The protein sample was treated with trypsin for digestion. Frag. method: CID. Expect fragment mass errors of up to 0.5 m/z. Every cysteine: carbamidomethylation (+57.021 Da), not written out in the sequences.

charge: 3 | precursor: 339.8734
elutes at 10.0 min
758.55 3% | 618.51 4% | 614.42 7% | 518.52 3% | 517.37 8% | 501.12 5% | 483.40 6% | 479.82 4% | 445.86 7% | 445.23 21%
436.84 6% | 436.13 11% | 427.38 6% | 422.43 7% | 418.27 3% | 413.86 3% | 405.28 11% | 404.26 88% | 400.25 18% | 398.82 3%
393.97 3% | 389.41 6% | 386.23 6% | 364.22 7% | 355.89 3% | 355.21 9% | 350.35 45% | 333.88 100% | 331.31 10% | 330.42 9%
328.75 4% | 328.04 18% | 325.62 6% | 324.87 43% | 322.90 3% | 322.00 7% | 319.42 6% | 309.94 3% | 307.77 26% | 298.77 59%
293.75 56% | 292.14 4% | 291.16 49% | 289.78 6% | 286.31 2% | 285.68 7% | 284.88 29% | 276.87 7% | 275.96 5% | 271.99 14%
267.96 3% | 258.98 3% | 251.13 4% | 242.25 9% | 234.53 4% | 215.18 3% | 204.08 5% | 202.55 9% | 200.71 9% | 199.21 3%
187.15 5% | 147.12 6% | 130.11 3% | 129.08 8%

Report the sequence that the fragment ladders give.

Converting the precursor at m/z 339.8734 (3+) to neutral mass gives 1016.598 Da.

From a start of water plus a proton (19.018), the y ions read from the C-terminal end:
y1 147.12: +128.10 = K/Q
y2 204.08: +56.96 = G
y3 291.16: +87.08 = S
y4 404.26: +113.10 = L/I
y5 517.37: +113.11 = L/I
y6 618.51: +101.14 = T
Subtracting the last y ion from MH+: 399.10 = an unread stretch

Series: b; read from: N-terminus; start: a proton (1.007):
b(n) 400.25: +399.24 = an unread stretch
b(n) 614.42: +214.17 = a gap that may be D + V, or L/I + T (this step gives no order)

Combined: <399.24>TLLSG(K/Q). These steps give only the mass of each gap. L stands for leucine or isoleucine, which have the same mass.

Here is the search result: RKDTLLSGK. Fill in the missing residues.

399.24: RKD, 399.223 by calculation
Its calculated mass is 1016.598 Da, and the precursor gives 1016.598.

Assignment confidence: very strong, 99%
What each peak is: y1 147.12 | y2 204.08 | y3 291.16 | y4 404.26 | y4^2 202.55 | y5 517.37 | y6 618.51 | b3 400.25 | b3^2 200.71 | b5 614.42 | b5^2 307.77 | b6^2 364.22 | b8^2 436.13 | y2-17 187.15 | b4-18^2 242.25 | b5-18^2 298.77 | b6-18^2 355.21 | precursor-18^3 333.88 | y4 iso1 405.28 | y5 iso1 518.52